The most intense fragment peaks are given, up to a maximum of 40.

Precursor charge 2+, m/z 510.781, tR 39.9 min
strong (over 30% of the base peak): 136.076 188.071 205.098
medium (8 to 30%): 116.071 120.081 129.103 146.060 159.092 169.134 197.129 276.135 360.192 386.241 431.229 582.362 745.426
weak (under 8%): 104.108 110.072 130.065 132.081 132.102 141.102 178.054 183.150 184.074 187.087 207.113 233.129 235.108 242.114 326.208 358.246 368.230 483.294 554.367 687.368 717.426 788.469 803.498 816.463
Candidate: KTGVPVYAW (confidence 99%)
Chemical formula: C50H73N11O12
Theoretical neutral mass: 1019.5440 Da
Bond coverage: 5 of 8
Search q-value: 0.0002
Source protein: Adenosylhomocysteinase (BOX15_Mlig007282g1, A0A267DL78)
Position in protein: 93-101
Protein's organism: Macrostomum lignano
Neutral mass: 1019.547 Da
Ions assigned: 205.098 = y1, 276.135 = y2, 386.241 = b4, 483.294 = b5, 582.362 = b6, 745.426 = b7, 816.463 = b8, 187.087 = y1-H2O, 368.230 = b4-H2O, 358.246 = a4, 554.367 = a6, 717.426 = a7, 788.469 = a8, 360.192 = internal PVY, 431.229 = internal PVYA, 136.076 = imm(Y), 159.092 = imm(W)

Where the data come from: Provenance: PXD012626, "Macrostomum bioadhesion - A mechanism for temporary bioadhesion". Species of origin: Macrostomum lignano. Footprint, tail tissue or PNA pull-down proteins reduced (DTT), alkylated (iodoacetamide), digested with trypsin, chymotrypsin, V8, LysC or LysN, ZipTip C18 cleanup; nano-HPLC C18 column coupled to Q Exactive. The enzyme used for digestion was Lys-N. The instrument in this experiment was Q Exactive; ions were fragmented by HCD.